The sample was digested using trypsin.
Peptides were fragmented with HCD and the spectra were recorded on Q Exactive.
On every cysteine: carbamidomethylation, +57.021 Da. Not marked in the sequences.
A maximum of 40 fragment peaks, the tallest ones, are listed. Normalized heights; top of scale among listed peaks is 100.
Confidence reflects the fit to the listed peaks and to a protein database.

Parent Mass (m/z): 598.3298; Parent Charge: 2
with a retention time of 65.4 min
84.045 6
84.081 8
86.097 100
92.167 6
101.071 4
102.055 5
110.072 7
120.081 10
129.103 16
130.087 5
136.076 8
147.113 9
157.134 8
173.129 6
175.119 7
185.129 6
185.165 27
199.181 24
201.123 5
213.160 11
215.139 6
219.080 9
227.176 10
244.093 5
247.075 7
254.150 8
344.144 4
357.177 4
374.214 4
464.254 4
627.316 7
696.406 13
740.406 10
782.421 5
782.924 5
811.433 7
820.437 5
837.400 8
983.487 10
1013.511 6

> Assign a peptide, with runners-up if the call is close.
  VLNELYSVMK	firm

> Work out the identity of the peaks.
y1 +K: 147.11
y4 +SVM: 464.25
y5 +Y: 627.32
y6 +L: 740.41
y8 +NE: 983.49
b2 +VL: 213.16
y1-H2O: 129.10
y1-NH3: 130.09
a2: 185.17
int NE: 244.09
int LNE: 357.18
E-H2O immonium: 84.05
K-NH3 immonium: 84.08
L/I immonium: 86.10
E immonium: 102.06
Y immonium: 136.08

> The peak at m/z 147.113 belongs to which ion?
mz=147.113; ion=y1; description=the last residue (K), charge 1+

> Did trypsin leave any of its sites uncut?
No site was missed.